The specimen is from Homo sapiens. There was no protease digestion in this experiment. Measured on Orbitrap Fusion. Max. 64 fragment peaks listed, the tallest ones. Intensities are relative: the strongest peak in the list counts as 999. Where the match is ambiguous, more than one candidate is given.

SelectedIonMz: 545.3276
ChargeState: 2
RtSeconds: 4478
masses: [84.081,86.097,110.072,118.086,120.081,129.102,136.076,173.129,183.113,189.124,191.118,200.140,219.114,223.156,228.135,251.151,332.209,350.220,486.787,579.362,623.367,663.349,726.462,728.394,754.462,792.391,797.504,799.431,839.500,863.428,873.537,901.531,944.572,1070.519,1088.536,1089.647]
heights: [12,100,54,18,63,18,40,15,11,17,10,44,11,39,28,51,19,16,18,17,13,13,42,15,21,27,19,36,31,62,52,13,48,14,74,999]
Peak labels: [(84.081, "immonium K-NH3"), (86.097, "immonium L/I"), (110.072, "immonium H"), (118.086, "y1"), (120.081, "immonium F"), (136.076, "immonium Y"), (189.124, "y2"), (223.156, "a2"), (251.151, "b2"), (332.209, "b3-H2O"), (350.220, "b3"), (486.787, "b8++"), (623.367, "b5-H2O"), (754.462, "b6"), (839.500, "y7"), (873.537, "a7"), (901.531, "b7"), (1089.647, "prec")]
Ranking:
1) HLVKYIFAV (0.99)
Modifications: none
Calculated mass: 1088.6383 Da
Share of listed intensity explained: 76%
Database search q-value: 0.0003
Neutral mass: 1088.641 Da
Residues the ladder does not order: H1-L2, K4-I6